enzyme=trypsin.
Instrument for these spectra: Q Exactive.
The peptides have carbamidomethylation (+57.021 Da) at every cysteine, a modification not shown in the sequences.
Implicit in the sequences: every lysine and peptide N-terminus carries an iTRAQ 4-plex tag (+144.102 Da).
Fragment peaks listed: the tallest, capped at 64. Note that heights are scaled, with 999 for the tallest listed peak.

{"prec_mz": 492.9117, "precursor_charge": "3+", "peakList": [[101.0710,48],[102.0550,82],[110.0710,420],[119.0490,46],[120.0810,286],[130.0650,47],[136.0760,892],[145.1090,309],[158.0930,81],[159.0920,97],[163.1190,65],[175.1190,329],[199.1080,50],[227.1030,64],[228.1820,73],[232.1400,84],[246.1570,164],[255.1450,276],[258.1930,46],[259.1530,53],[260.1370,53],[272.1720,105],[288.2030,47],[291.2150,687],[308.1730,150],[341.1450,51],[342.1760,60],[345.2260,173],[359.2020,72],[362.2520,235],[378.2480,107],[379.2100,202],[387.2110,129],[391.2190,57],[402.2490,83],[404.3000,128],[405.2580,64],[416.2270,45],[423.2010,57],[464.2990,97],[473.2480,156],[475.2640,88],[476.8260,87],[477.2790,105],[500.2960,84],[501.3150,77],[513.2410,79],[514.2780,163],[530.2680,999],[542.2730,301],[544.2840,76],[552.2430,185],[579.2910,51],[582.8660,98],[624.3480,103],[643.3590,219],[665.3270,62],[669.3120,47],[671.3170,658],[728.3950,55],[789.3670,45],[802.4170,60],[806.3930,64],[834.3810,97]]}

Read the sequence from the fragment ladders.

The precursor appears at m/z 492.9117 with charge 3+; its neutral mass is 1475.713 Da.

y-ion ladder, read starting at the C-terminus, from H2O plus a proton (19.018):
y1 175.1190: +156.1012 = R
y2 272.1720: +97.0530 = P
y3 359.2020: +87.0300 = S
y4 473.2480: +114.0460 = N
y5 530.2680: +57.0200 = G
y6 643.3590: +113.0910 = L/I
Remainder from the last y ion to MH+: 833.36 = a gap (residues unknown)

The b series goes from the N-terminus, and its starting value is a proton (1.007):
b1 308.1730: +307.1657 = Y with the terminal +144.10
b2 379.2100: +71.0370 = A
b3 542.2730: +163.0630 = Y
b4 671.3170: +129.0440 = E
b5 834.3810: +163.0640 = Y

The spectrum is assigned to YAYEYLGNSPR, calculated mass 1475.717 Da. The steps do not tell L from I, so the letters chosen there are not shown by the ladders.

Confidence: very strong
Assignments:
102.0550  immonium E
136.0760  immonium Y
145.1090  cleaved tag
158.0930  y1-NH3
175.1190  y1
255.1450  y2-NH3
272.1720  y2
308.1730  b1
342.1760  y3-NH3
359.2020  y3
379.2100  b2
473.2480  y4
513.2410  y5-NH3
514.2780  a3
530.2680  y5
542.2730  b3
643.3590  y6
671.3170  b4
834.3810  b5